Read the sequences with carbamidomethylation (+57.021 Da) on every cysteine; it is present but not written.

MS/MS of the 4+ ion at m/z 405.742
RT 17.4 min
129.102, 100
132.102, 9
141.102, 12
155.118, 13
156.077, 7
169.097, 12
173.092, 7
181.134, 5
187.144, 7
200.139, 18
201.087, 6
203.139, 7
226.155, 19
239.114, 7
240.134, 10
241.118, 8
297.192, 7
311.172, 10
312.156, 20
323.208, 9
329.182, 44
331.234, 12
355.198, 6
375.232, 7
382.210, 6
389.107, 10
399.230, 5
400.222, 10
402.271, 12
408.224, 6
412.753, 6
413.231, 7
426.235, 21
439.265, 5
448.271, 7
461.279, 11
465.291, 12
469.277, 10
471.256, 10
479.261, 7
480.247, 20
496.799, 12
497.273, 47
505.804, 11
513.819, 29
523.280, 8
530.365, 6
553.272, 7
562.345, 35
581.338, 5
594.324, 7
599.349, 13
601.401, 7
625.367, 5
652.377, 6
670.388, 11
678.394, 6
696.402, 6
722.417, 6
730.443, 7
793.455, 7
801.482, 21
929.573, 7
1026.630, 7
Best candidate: KEAPAPPKAEAKAKAL
Estimated probability: 0.99
Mods: none; Molecular formula: C73H126N20O21; Calculated monoisotopic mass: 1618.9406 Da; Explained intensity: 61%; Bond coverage: 13 of 15; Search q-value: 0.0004; From protein: Large ribosomal subunit protein uL23 (RPL23A, P62750); Location: 7-22; Neutral mass: 1618.939 Da; Residues the ladder does not order: K1-A3
Fragment ions: 132.102 is y1 | 203.139 is y2 | 331.234 is y3 | 402.271 is y4 | 530.365 is y5 | 601.401 is y6 | 730.443 is y7 | 801.482 is y8 | 929.573 is y9 | 465.291 is y9++ | 1026.630 is y10 | 513.819 is y10++ | 562.345 is y11++ | 375.232 is y11+++ | 329.182 is b3 | 426.235 is b4 | 497.273 is b5 | 594.324 is b6 | 240.134 is b2-H2O | 241.118 is b2-NH3 | 311.172 is b3-H2O | 312.156 is b3-NH3 | 408.224 is b4-H2O | 479.261 is b5-H2O | 480.247 is b5-NH3 | 469.277 is a5 | 141.102 is internal AP-CO | 169.097 is internal AP | 173.092 is internal EA-CO | 200.139 is internal KA | 201.087 is internal EA | 226.155 is internal PK | 297.192 is internal PKA | 323.208 is internal PPK | 400.222 is internal KAEA | 625.367 is internal PKAEAK

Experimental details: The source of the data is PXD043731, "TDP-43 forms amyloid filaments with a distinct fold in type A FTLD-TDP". The sample was taken from Homo sapiens. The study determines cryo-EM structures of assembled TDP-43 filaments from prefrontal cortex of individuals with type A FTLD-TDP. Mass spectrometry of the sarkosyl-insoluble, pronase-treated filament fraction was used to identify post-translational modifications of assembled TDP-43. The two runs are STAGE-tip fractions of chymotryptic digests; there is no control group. Sarkosyl-insoluble, pronase-treated TDP-43 filaments dissolved in HFIP, reduced, alkylated, chymotrypsin-digested, STAGE-tip fractionated; nanoLC C18 (HSS T3) on Orbitrap Eclipse, DDA HCD MS2. The digesting enzyme was chymotrypsin. Tandem mass spectra were obtained on Orbitrap Eclipse by means of HCD fragmentation.